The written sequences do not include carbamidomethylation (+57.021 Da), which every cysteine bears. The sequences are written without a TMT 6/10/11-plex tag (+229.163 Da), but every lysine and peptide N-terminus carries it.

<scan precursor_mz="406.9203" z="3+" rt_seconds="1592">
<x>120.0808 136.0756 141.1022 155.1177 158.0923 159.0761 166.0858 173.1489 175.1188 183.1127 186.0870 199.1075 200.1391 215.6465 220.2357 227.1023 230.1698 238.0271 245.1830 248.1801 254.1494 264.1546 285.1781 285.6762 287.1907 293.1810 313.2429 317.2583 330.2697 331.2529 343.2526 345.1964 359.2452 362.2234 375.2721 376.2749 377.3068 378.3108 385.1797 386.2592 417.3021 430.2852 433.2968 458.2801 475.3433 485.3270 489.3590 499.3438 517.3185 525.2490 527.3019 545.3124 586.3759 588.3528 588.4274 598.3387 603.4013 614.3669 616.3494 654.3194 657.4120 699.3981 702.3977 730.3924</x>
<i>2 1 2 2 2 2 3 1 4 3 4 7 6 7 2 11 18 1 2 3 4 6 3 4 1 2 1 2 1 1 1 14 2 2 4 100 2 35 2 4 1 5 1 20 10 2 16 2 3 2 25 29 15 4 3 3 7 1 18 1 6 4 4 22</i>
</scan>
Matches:
#1 DISANIK | 99%
Chemical formula: C48[13C]8H97N11[15N]2O16; Monoisotopic mass: 1217.7385 Da; Mass error: +0.4 ppm; Share of listed intensity explained: 67%; From protein: Small ribosomal subunit protein uS13 (rpsM, A0A6P1ZCU5); Position in protein: 73-79; Protein's organism: Oceanidesulfovibrio marinus; Precursor neutral mass: 1217.739 Da; Order not shown by the fragments: none
Peak labels: 376.2749 = y1, 545.3124 = b3, 527.3019 = b3-H2O, 730.3924 = b5, 458.2801 = b2, 616.3494 = b4, 230.1698 = cleaved tag, 489.3590 = y2, 586.3759 = y3-NH3, 345.1964 = b1, 603.4013 = y3, 657.4120 = y4-NH3, 430.2852 = a2, 702.3977 = a5, 186.0870 = internal-AN, 588.3528 = a4, 598.3387 = b4-H2O, 517.3185 = a3, 158.0923 = internal-AN-CO, 359.2452 = y1-NH3, 245.1830 = y2^2, 159.0761 = internal-SA

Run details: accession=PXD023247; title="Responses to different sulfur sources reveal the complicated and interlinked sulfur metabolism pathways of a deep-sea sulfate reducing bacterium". This one is from Oceanidesulfovibrio marinus. Experimental condition: run type: fraction series; strain: CS1; material: cells. Cleaved with trypsin. Mass spectrometer Q Exactive Plus, fragmentation HCD.